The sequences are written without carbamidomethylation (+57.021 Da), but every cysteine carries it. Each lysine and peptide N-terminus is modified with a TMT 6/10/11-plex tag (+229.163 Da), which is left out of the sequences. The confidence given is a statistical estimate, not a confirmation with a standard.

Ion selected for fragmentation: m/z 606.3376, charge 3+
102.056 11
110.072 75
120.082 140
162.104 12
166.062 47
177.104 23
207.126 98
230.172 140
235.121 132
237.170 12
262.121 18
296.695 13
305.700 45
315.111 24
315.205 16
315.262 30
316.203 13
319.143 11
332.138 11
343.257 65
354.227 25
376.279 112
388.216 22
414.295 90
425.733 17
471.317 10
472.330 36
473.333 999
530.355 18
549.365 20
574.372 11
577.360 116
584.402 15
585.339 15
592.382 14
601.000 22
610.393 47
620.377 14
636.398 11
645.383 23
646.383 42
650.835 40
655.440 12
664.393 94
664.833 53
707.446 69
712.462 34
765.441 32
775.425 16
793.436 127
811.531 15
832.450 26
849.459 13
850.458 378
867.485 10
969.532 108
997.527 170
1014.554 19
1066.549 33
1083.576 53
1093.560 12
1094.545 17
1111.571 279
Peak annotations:
376.279	y1
343.257	b1
414.295	b2
471.317	b3
584.402	b4
655.440	b5
712.462	b6
811.531	b7
530.355	y3-64
645.383	y4-64
315.262	a1
110.072	H immonium
230.172	whole tag
Proposed peptide: LAGLAGVCHDM[Oxidation]AK
Conf.: fairly high
Alternative assignments: none close
Molecular formula: C72[13C]8H135N19[15N]2O22S2
Monoisotopic mass: 1815.9741 Da
Species: Desulfitobacterium hafniense
Order not fixed by the main ion series: C8-A12
Another precursor seems to contribute: LAYSEGFNPHPK (3+, m/z 606.67): y2 473.333, b3 577.360, y3 610.393, b4 664.393, y4 707.446, b5 793.436, b6 850.458, b7 997.527, b8 1111.571

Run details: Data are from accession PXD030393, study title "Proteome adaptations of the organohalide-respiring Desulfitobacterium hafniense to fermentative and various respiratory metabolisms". The sample was sourced from Desulfitobacterium hafniense DCB-2. Desulfitobacterium hafniense strain DCB-2 was grown in six conditions (pyruvate fermentation and five respiratory combinations of electron donors: pyruvate, lactate, H2; and acceptors: fumarate, the organohalide 3-chloro-4-hydroxyphenylacetate) to identify proteins linked to each energy metabolism. Triplicate cultures (18 samples) were split over two TMT10plex sets with a pooled bridge channel, each set fractionated into 12 OFF-Gel fractions. Cleavage enzyme: trypsin. The mass spectrometer used was Orbitrap Fusion Lumos, with HCD as the fragmentation method.